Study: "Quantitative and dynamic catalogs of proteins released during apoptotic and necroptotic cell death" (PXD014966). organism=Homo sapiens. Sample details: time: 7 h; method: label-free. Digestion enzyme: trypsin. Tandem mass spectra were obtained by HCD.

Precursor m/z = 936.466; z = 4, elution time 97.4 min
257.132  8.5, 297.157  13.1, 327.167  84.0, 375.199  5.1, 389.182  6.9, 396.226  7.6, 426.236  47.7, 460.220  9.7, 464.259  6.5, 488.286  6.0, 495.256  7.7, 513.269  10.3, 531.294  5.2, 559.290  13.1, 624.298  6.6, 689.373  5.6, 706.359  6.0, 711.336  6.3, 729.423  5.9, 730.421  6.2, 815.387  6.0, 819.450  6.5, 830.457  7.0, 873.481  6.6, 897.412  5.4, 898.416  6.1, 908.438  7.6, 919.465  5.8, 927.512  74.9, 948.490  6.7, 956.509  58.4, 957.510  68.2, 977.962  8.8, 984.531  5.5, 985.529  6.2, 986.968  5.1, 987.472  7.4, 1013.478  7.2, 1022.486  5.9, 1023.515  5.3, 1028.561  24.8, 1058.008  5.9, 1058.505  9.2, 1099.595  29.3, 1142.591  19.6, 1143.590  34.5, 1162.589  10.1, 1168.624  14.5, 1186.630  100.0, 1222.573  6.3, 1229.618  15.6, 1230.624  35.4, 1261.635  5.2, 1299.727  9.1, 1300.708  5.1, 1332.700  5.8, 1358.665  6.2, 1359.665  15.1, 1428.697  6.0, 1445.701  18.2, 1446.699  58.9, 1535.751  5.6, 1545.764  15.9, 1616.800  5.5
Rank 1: YPQAVFLEVDVHQC[+57.0215]QGTAATNNISATPTFLFFR - 99%
Molecular formula: C170H252N44O50S
Explained intensity: 39%
Bond coverage: 16 of 32
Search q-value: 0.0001
Source protein: Thioredoxin-like protein 1 (TXNL1, O43396)
Residues: 51-83
Taxon: Homo sapiens
Observed mass: 3741.835 Da
Order taken from the database: Y1-Q3, V9-D10, V11-T17, T20-N22, T28-R33
Fragment annotation:
1186.63: y10
927.51: y7
1099.60: y9
1028.56: y8
1168.62: y10-H2O
297.16: int(PQA)
559.29: b5
1162.59: b10
460.22: b4
1058.51: b19++ isotope
1299.73: y11
977.96: b17-H2O++
396.23: int(PQAV)
987.47: b17++ isotope
1013.48: b18-H2O++
830.46: y6
389.18: b3
948.49: b8
464.26: y7++
819.45: b7
1222.57: b22++
706.36: b6
1022.49: b18++
1058.01: b19++
531.29: a5
986.97: b17++